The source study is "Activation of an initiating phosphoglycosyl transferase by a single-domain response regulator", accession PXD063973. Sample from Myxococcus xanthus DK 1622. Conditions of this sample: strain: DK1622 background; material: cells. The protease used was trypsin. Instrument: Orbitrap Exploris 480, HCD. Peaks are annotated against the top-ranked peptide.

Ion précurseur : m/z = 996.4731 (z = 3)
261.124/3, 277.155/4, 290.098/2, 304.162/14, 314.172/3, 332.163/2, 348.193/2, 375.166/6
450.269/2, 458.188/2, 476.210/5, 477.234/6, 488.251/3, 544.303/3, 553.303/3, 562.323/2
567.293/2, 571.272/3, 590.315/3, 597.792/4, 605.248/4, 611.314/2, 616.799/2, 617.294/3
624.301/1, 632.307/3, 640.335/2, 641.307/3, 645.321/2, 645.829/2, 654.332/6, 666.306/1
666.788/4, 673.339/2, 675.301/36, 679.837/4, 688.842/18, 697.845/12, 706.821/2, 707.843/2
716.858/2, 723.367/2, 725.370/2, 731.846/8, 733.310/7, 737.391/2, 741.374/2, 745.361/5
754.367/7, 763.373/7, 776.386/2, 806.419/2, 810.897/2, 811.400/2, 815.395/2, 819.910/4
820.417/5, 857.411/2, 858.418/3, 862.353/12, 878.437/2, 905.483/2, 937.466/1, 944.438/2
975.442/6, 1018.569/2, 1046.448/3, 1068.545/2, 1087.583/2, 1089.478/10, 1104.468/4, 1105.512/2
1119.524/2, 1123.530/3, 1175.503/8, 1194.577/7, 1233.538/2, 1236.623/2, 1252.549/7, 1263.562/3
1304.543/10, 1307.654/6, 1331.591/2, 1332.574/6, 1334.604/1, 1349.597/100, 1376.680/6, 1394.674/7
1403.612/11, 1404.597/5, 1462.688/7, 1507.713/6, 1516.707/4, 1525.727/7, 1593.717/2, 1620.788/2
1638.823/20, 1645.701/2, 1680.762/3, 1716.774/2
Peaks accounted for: 304.162 y2, 476.210 y4, 605.248 y5, 733.310 y6, 862.353 y7, 975.442 y8, 1089.478 y9, 1252.549 y10, 1349.597 y11, 675.301 y11++, 1462.688 y12, 731.846 y12++, 1593.717 y13, 1680.762 y14, 290.098 b3, 458.188 b5, 571.272 b6, 741.374 b8, 878.437 b9, 1123.530 b12, 1194.577 b13, 597.792 b13++, 1307.654 b14, 654.332 b14++, 1394.674 b15, 697.845 b15++, 1525.727 b16, 763.373 b16++, 1638.823 b17, 819.910 b17++, 1331.591 y11-H2O, 1332.574 y11-NH3, 666.306 y11-H2O++, 666.788 y11-NH3++, 723.367 b8-H2O, 1105.512 b12-H2O, 645.321 b14-H2O++, 1376.680 b15-H2O, 688.842 b15-H2O++, 1507.713 b16-H2O, 754.367 b16-H2O++, 1620.788 b17-H2O, 810.897 b17-H2O++, 261.124 PY internal, 332.163 LSM internal, 375.166 PYN internal, 488.251 LPYN internal, 617.294 PYNLE internal, 645.829 b14-H2O++ isotope, 811.400 b17-H2O++ isotope, 820.417 b17++ isotope
Likeliest peptide: SSDPALGIHSSAALSMLPYNLEQEGDER [almost certain, 99%]
Mods: none; Molecular formula: C126H199N35O47S; Calculated monoisotopic mass: 2986.3978 Da; Error: -0.1 ppm; Share of listed intensity explained: 74%; Bonds covered: 19 of 27; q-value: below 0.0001; Taxon: Myxococcus xanthus; Stretches of unproven order: S1-D3, P4-A5, G7-I8, S10-A12, G25-D26, E27-R28